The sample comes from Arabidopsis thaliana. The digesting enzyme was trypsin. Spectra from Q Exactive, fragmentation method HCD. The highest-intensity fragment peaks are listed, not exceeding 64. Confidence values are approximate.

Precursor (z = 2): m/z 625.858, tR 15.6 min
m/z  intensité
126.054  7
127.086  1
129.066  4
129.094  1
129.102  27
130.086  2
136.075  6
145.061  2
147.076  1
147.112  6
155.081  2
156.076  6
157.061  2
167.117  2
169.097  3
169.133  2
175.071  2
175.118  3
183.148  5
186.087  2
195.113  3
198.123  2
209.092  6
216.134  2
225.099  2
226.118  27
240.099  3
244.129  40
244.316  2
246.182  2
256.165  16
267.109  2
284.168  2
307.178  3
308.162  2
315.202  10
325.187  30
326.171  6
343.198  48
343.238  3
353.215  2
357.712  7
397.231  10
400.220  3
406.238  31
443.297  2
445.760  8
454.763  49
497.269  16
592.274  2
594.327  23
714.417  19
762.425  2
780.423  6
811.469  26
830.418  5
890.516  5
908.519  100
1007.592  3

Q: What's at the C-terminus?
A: Lysine, i.e. K.

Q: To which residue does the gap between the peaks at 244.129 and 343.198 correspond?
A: Delta = 99.069; match: valine (V) (residue mass 99.068).

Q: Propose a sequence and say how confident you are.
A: DKVPPPSSKPAK
Chance of being right: 0.99

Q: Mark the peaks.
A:
  129.102 y(1)-H2O
  130.086 y(1)-NH3
  147.076 internal SS-CO
  147.112 y(1)
  157.061 internal SS-H2O
  167.117 internal PP-CO
  169.097 internal PA
  175.071 internal SS
  195.113 internal PP
  216.134 a(2)
  226.118 b(2)-H2O
  244.129 b(2)
  315.202 y(3)
  325.187 b(3)-H2O
  326.171 b(3)-NH3
  343.198 b(3)
  357.712 y(7)++
  397.231 y(8)-H2O++
  400.220 internal PSSK
  406.238 y(8)++
  443.297 y(4)
  445.760 y(9)-H2O++
  454.763 y(9)++
  497.269 internal PPSSK
  594.327 internal PPPSSK
  714.417 y(7)
  811.469 y(8)
  890.516 y(9)-H2O
  908.519 y(9)
  1007.592 y(10)

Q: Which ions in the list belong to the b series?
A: b2 and b3.

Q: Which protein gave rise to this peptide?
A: Small ribosomal subunit protein eS25z (RPS25A, Q9SIW5), residues 6 to 17 (not unique: other genes encoding it, 8).

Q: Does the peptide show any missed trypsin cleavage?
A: Number missed: 1, directly after K2.

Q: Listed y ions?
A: y1, y3, y4, y7, y8, y9 and y10.